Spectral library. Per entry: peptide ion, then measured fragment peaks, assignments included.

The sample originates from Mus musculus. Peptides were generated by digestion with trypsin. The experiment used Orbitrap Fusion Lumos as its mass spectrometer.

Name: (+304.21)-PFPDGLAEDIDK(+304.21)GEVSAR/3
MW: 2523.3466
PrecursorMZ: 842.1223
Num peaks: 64
110.07 12
120.08 25 Imm-F
136.08 29
155.08 13
158.09 8 y1-NH3
159.09 9
175.12 44 y1
188.07 10
213.09 11 int(PD)
217.13 17
230.17 54
232.18 12
246.16 11 y2
270.11 16 int(PDG)
292.13 8
305.21 67 cleaved tag
323.22 12
355.20 10
365.22 20
372.17 8
388.29 11
432.26 30 y4
451.32 30
478.30 10
478.80 15
521.34 58 a2
534.37 9
549.33 67 b2
564.40 9
618.32 25 y6
647.87 9
698.30 9
711.90 12
716.37 10
761.41 33 b4
818.44 37 b5
884.53 10
891.49 10
892.49 10
893.49 17
894.50 67
919.47 24
931.52 15 b6
955.60 13
956.60 19
983.59 30
1033.59 9 y7-NH3
1050.62 100 y7
1102.67 51
1122.61 42
1130.66 27
1165.65 11 y8
1247.63 8
1265.73 34
1278.73 58 y9
1393.77 16 y10
1522.80 16 y11
1527.77 59
1593.83 19 y12
1607.82 69
1763.94 44 y14
1819.90 22
1976.02 58 y16
2367.22 53
Certainty: almost certain

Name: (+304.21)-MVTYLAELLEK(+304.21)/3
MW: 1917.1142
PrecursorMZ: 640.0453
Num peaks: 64
110.07 6
120.08 24
136.08 40 Imm-Y
159.09 9
175.12 5
181.59 5
183.15 7
185.13 4 int(LA)
187.07 4
197.13 5
199.18 7 int(LL-CO)
201.09 13 int(AE)
201.12 5 int(VT)
211.14 7
215.14 7 int(EL-CO)
227.17 4 int(LL)
229.12 4
230.17 17
243.13 5 int(EL)
263.14 3
277.12 5
286.14 4
305.21 14 cleaved tag
309.68 5
314.17 4 int(LAE)
321.21 10
323.22 7
330.21 6
333.21 17
376.25 3
388.29 8
400.22 8
404.28 5
418.30 10
436.25 13 b1
451.32 81 y1
508.34 4
522.36 4
535.27 4
535.32 14 b2
548.37 3
562.35 12 y2-H2O
564.40 7
580.36 60 y2
590.35 4
604.36 4
618.36 29 b3-H2O
633.39 3
636.37 38 b3
648.35 6
693.44 36 y3
762.43 7
771.44 6 a4
777.39 11
781.42 41 b4-H2O
798.43 5
799.43 100 b4
806.53 9 y4
895.42 3
912.52 65 b5
966.46 4
983.55 27 b6
1112.59 26 b7
1278.67 17
Certainty: almost certain

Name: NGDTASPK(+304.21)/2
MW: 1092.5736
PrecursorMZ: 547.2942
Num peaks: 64
144.08 10 a2
145.10 9 int(TA-CO)
155.04 15 b2-NH3
155.08 5 int(TA-H2O)
157.10 5 int(SP-CO)
159.08 4 int(AS)
171.08 3
172.07 54 b2
173.06 4 int(GD)
173.09 12 int(TA)
185.09 4 int(SP)
189.09 4 int(DT-CO)
198.09 9
199.07 10 int(DT-H2O)
217.08 18 int(DT)
224.07 5
225.05 4
228.06 12
228.10 4
230.17 22
232.18 4
238.08 5
242.11 8
252.06 8
253.05 8
256.09 16 int(GDT-H2O)
269.09 10 b3-H2O
270.07 24 b3-NH3
270.11 10
274.10 15 int(GDT)
284.09 9
287.10 37 b3
305.21 19 cleaved tag
325.11 10
327.13 11
335.10 9
343.12 11
352.12 10
353.11 26
370.14 24 b4-H2O
371.12 20 b4-NH3
388.15 15 b4
388.29 19
396.15 20
412.15 9
414.16 8
422.13 8
424.15 16
440.14 7
441.17 6 b5-H2O
442.16 10 b5-NH3
451.32 100 y1
459.18 4 b5
461.30 4
465.17 4
483.18 5
511.18 7
528.20 4 b6-H2O
530.36 4 y2-H2O
617.39 13 y3-H2O
635.40 81 y3
688.43 6 y4-H2O
706.44 31 y4
807.49 13 y5
Certainty: almost certain